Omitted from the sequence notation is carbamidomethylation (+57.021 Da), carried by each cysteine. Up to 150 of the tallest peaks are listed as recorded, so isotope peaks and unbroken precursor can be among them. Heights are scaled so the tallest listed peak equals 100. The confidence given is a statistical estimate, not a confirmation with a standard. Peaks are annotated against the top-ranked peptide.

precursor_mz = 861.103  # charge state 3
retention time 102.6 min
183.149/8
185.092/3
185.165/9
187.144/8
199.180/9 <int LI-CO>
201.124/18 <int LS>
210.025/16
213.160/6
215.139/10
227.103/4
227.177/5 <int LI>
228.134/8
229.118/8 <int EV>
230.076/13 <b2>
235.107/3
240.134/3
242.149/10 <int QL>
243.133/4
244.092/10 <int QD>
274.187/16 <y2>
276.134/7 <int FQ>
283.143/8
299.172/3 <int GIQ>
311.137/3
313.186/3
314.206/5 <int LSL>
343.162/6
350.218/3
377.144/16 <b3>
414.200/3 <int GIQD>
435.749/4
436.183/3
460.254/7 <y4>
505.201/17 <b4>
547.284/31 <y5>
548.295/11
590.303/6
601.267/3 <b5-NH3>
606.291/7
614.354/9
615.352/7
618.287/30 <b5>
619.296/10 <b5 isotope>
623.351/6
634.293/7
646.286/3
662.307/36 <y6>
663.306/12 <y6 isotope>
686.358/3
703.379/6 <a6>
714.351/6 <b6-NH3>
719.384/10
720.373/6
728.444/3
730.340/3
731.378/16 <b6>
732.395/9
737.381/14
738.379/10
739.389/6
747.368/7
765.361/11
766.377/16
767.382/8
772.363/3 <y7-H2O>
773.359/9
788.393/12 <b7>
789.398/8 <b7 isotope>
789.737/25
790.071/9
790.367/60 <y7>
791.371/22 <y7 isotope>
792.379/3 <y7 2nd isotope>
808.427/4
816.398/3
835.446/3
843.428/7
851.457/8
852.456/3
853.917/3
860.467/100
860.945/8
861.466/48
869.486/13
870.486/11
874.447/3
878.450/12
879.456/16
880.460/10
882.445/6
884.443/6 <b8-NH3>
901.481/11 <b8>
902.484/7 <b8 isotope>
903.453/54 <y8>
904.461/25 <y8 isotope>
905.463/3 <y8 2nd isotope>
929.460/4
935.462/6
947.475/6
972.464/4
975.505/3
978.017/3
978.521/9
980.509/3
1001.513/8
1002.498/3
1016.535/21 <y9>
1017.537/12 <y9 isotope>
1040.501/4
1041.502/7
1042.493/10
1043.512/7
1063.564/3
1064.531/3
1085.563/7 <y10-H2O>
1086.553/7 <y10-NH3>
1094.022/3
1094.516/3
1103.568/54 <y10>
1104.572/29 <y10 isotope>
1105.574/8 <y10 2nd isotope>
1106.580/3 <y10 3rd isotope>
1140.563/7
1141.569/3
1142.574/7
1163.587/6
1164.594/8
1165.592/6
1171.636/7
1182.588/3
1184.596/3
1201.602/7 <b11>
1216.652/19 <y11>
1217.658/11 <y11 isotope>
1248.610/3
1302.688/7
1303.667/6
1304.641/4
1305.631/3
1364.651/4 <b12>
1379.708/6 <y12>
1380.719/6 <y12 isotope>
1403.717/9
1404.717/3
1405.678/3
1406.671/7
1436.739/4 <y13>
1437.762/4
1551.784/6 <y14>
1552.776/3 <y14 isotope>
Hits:
- NDFQLIGIQDGYLSLLQDSGEVR isolated at M+1 (strong, 90%)
Theoretical neutral mass: 2579.2867 Da
Protein: Eukaryotic translation initiation factor 5A-1 (EIF5A, P63241)
Residues: 87-109
Measured neutral mass: 2580.287 Da (M+1 peak)
Order not shown by the fragments: N1-D2, G20-E21, V22-R23

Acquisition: The sample is from Homo sapiens. The protease here was trypsin. Fragmentation was done with HCD.